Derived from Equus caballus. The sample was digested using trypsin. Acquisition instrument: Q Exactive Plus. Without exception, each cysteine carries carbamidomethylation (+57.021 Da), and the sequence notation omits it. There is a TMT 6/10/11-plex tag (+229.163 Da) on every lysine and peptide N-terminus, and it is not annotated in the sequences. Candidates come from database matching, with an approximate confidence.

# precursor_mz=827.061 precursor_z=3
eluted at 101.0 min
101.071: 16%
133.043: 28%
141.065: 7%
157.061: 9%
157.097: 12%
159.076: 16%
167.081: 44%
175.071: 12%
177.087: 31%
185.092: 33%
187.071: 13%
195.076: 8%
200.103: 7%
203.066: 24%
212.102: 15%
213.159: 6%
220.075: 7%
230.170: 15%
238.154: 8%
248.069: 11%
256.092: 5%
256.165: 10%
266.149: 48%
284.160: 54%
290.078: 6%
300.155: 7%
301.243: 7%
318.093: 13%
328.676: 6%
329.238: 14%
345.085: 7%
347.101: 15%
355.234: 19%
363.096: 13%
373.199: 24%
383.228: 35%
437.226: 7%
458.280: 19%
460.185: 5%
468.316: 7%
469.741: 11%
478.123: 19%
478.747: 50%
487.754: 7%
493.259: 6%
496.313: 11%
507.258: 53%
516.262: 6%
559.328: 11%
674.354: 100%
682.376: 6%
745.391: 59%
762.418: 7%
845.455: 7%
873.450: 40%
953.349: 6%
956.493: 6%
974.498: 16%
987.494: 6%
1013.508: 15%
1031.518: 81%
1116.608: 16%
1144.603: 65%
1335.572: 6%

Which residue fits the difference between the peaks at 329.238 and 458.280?
Observed 129.042, residue mass 129.043, matched to glutamate (E).

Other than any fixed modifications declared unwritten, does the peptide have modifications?
Negative.

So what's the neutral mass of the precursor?
Evaluating 3 × (m/z − 1.00728) gives 2478.161 Da.

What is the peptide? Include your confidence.
VETDAQTGLPSVVLGECSDDSA [0.99]

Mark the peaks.
| m/z | ion |
|---|---|
| 177.087 | y2+ |
| 953.349 | y9+ |
| 1335.572 | y13+ |
| 329.238 | b1+ |
| 458.280 | b2+ |
| 559.328 | b3+ |
| 674.354 | b4+ |
| 745.391 | b5+ |
| 873.450 | b6+ |
| 974.498 | b7+ |
| 1031.518 | b8+ |
| 1144.603 | b9+ |
| 159.076 | y2-H2O+ |
| 956.493 | b7-H2O+ |
| 1013.508 | b8-H2O+ |
| 301.243 | a1+ |
| 845.455 | a6+ |
| 1116.608 | a9+ |
| 266.149 | PSV-H2O internal |
| 284.160 | PSV internal |
| 300.155 | LGE internal |
| 318.093 | SDD internal |
| 345.085 | CSD-H2O internal |
| 347.101 | GEC internal |
| 363.096 | CSD internal |
| 383.228 | PSVV internal |
| 460.185 | LGEC internal |
| 478.123 | CSDD internal |
| 496.313 | PSVVL internal |
| 101.071 | imm Q |
| 133.043 | imm C(cam) |
| 230.170 | whole tag |

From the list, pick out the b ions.
b1, b2, b3, b4, b5, b6, b7, b8 and b9.

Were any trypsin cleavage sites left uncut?
Zero.

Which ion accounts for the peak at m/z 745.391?
You are looking at b5+ at m/z 745.391, which corresponds to the first 5 residues (VETDA), charge 1+.

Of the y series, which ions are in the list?
y2, y9 and y13.